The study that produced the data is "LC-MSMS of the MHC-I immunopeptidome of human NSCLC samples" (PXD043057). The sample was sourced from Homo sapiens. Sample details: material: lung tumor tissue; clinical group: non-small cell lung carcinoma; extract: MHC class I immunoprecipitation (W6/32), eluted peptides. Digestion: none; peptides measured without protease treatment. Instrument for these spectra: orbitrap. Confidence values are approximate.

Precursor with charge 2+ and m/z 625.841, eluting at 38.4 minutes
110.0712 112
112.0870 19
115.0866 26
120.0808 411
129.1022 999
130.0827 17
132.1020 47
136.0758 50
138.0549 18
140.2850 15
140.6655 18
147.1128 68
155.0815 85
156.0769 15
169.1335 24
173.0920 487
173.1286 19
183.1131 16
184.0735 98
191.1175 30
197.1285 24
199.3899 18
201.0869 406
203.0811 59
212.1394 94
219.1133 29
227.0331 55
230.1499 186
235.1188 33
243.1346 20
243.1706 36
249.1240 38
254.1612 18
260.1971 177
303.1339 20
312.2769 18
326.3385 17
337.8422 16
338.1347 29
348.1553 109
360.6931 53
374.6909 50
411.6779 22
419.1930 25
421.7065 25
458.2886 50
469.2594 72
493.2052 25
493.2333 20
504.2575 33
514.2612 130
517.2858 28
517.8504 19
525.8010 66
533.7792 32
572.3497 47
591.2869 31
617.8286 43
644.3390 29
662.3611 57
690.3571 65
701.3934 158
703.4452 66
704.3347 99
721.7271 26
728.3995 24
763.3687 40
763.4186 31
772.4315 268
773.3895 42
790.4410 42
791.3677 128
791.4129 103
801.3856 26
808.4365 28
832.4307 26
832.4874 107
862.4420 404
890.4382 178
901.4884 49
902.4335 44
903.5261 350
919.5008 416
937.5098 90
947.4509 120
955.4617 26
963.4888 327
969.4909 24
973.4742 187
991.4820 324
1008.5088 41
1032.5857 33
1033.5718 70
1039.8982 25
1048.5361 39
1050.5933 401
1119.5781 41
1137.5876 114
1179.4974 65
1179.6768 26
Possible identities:
* AEFAERSVTKL 99%
Mods: none
Cleavages seen: 9 of 10
Species: Homo sapiens
Precursor neutral mass: 1249.667 Da
Assignments: a2 (173.0920) | imm F (120.0808) | b2 (201.0869) | a8 (862.4420) | y9 (1050.5933) | y8 (903.5261) | a9 (963.4888) | b9 (991.4820) | b9-H2O (973.4742) | b8 (890.4382) | y2 (260.1971) | b7 (791.3677) | b3 (348.1553) | y7 (832.4874) | b6 (704.3347) | y9-NH3 (1033.5718) | y6 (703.4452) | y9++ (525.8010) | y1 (132.1020) | b10 (1119.5781) | a7 (763.3687) | y2-NH3 (243.1706) | int(FAER) (504.2575) | y9-H2O (1032.5857) | y9-NH3++ (517.2858) | b4 (419.1930) | imm R-NH3 (112.0870)